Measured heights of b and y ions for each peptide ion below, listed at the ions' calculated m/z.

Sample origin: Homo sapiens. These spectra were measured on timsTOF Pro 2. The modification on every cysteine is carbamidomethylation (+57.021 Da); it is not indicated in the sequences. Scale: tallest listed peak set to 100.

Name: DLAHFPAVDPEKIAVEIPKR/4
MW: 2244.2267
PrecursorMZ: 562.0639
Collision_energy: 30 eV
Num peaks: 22
303.214 11 y2+
341.171 76 b6++
371.235 61 y6++
376.690 42 b7++
400.267 100 y3+
437.214 15 b4+
513.351 49 y4+
527.343 12 y9++
584.283 60 b5+
591.864 47 y10++
640.390 26 y11++
642.393 12 y5+
681.336 34 b6+
741.462 72 y6+
747.438 24 y13++
752.373 72 b7+
812.499 67 y7+
851.441 30 b8+
925.583 45 y8+
966.468 59 b9+
1053.678 12 y9+
1279.773 11 y11+

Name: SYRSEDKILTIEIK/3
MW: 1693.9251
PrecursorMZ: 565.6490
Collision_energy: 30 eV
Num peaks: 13
260.197 14 y2+
389.239 29 y3+
407.204 13 b3+
490.246 76 b8++
502.324 13 y4+
546.788 36 b9++
597.312 82 b10++
603.371 100 y5+
623.278 17 b5+
716.455 47 y6+
738.305 79 b6+
866.400 59 b7+
1092.568 88 b9+

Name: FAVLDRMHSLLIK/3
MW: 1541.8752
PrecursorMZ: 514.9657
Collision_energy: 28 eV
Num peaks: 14
260.197 55 y2+
318.181 100 b3+
486.365 48 y4+
499.302 36 y8++
529.266 36 b9++
546.292 40 b5+
556.816 69 y9++
573.397 34 y5+
613.358 17 y10++
662.892 50 y11++
698.411 43 y12++
702.393 43 b6+
1057.525 38 b9+
1112.625 67 y9+

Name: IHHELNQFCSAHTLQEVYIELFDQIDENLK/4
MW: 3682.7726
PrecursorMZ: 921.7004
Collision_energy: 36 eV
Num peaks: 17
374.240 46 y3+
503.282 67 y4+
517.252 62 b4+
561.277 41 y9++
618.309 100 y5+
682.341 50 y11++
731.393 32 y6+
738.883 27 y12++
973.452 15 b16++
974.479 35 y8+
1022.987 84 b17++
1104.518 27 b18++
1121.547 80 y9+
1161.060 70 b19++
1225.582 40 b20++
1234.631 32 y10+
1474.664 15 b12+

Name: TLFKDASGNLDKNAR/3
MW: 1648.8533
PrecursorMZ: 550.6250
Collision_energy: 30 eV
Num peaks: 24
360.199 51 y3+
444.238 48 y8++
467.735 73 b9++
487.754 60 y9++
488.294 93 y4+
523.273 59 y10++
524.277 100 b10++
580.786 83 y11++
581.791 78 b11++
603.321 72 y5+
605.329 61 b5+
644.834 63 y12++
645.838 66 b12++
716.405 24 y6+
718.368 29 y13++
763.398 29 b7+
820.420 27 b8+
830.448 25 y7+
887.469 42 y8+
934.463 47 b9+
974.501 52 y9+
1045.538 39 y10+
1160.565 60 y11+
1162.574 27 b11+

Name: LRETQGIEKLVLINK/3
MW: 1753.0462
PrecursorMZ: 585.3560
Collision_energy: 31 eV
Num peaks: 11
261.156 74 y2+
374.240 28 y3+
399.235 47 b3+
487.324 81 y4+
584.838 100 b10++
628.341 74 b5+
634.372 53 b11++
685.363 55 b6+
699.476 53 y6+
798.447 83 b7+
927.489 77 b8+

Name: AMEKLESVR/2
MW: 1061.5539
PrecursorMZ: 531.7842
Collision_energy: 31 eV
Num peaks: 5
361.219 61 y3+
490.262 54 y4+
603.346 100 y5+
731.441 84 y6+
860.484 60 y7+

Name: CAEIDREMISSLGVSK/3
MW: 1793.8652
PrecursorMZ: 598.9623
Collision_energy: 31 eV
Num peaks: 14
232.075 12 b2+
333.213 84 y3+
361.118 100 b3+
390.235 26 y4+
437.690 26 b7++
503.210 35 b8++
503.319 25 y5+
590.351 59 y6+
603.829 44 y11++
677.383 80 y7+
717.885 84 y13++
782.406 27 y14++
817.925 91 y15++
921.507 81 y9+

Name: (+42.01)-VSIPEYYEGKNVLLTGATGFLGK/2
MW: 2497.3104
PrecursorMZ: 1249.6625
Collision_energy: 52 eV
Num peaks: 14
342.202 44 b3+
439.255 39 b4+
464.287 81 y4+
521.308 19 y5+
568.298 16 b5+
622.356 100 y6+
693.393 14 y7+
750.414 47 y8+
851.462 14 y9+
964.546 17 y10+
1077.630 60 y11+
1176.699 14 y12+
1322.626 47 b11+
1475.858 43 y15+

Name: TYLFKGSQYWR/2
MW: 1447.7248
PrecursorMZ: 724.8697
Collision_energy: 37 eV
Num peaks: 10
265.118 40 b2+
378.202 44 b3+
525.271 44 b4+
653.366 21 b5+
739.352 18 y5+
796.374 100 y6+
924.469 49 y7+
925.478 42 b8+
1071.537 37 y8+
1184.621 37 y9+

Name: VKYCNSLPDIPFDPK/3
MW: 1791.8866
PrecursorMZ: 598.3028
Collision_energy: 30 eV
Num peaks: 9
244.166 16 y2+
376.673 74 b6++
464.742 45 y8++
603.314 100 y5+
716.398 29 y6+
752.340 13 b6+
865.424 37 b7+
928.477 63 y8+
1077.503 33 b9+

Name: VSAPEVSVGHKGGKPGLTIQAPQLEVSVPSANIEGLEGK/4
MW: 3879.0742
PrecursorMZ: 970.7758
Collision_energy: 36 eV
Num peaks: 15
503.282 13 y5+
557.791 62 y11++
607.325 64 y12++
632.325 10 y6+
745.409 23 y7+
769.409 26 b8+
851.468 23 b18++
1007.558 10 b21++
1114.574 79 y11+
1176.655 21 b24++
1197.150 45 y23++
1213.642 21 y12+
1241.177 100 b25++
1290.711 61 b26++
1383.761 13 b28++